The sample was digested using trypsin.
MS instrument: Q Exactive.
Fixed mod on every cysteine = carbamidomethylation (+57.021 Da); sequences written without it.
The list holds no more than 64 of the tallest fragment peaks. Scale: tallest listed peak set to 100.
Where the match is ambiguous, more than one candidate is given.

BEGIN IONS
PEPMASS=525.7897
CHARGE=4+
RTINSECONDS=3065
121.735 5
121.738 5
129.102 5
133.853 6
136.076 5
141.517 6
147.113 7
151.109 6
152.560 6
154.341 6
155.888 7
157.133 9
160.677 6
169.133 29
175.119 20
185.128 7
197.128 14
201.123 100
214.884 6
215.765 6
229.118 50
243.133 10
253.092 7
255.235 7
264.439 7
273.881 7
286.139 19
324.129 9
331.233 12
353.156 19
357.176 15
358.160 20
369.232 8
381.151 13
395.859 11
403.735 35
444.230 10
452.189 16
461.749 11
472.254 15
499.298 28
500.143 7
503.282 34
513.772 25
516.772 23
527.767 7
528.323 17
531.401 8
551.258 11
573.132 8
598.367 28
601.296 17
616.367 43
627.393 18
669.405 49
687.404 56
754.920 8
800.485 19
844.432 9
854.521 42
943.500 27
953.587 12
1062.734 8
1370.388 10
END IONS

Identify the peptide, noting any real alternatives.
DIEPDKFKNNVLALGDLAK, probability 0.99

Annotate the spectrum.
y1-H2O at 129.102, y1 at 147.113, int(LA-CO) at 157.133, int(LA) at 185.128, a2 at 201.123, b2 at 229.118, int(IE) at 243.133, int(LGD) at 286.139, y3 at 331.233, int(ALGD) at 357.176, b3 at 358.160, y5 at 503.282, b10++ at 601.296, y6 at 616.367, y7 at 687.404, y8 at 800.485

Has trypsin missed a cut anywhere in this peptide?
2 skipped, after K6 and K8.

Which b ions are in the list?
b2, b3 and b10.

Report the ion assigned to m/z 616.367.
Ion y6 is the peak at m/z 616.367: the last 6 residues (LGDLAK), charge 1+.